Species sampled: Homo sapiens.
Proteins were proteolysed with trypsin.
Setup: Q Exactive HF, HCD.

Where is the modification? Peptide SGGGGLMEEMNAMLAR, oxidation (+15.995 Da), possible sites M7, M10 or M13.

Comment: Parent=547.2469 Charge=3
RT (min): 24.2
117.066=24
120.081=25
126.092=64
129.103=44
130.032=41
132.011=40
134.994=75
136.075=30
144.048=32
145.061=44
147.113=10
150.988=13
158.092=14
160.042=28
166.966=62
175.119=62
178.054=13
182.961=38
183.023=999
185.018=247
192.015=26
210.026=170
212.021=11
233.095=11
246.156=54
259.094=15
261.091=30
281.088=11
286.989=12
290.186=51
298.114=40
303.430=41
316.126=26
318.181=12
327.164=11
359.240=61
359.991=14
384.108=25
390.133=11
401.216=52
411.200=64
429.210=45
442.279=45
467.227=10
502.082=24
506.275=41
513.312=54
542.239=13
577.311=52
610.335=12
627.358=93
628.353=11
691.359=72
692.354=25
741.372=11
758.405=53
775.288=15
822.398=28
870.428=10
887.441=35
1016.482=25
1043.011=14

M13 is the site: SGGGGLMEEMNAM(+15.99)LAR. A fit to y4 at 506.275, y5 at 577.311 and y6 at 691.359 is obtained with M13 and not with M10. There is a fit between y4 at 506.275, y5 at 577.311 and y6 at 691.359 and M13, and none between y4 at 506.275, y5 at 577.311 and y6 at 691.359 and M7.

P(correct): 0.99
Fragment annotation: 175.119 y1 | 246.156 y2 | 359.240 y3 | 506.275 y4 | 577.311 y5 | 691.359 y6 | 822.398 y7 | 145.061 b2 | 316.126 b5 | 429.210 b6 | 158.092 y1-NH3 | 442.279 y4-CH4SO | 513.312 y5-CH4SO | 627.358 y6-CH4SO | 887.441 y8-CH4SO | 1016.482 y9-CH4SO | 298.114 b5-H2O | 411.200 b6-H2O | 542.239 b7-H2O | 117.066 a2 | 401.216 a6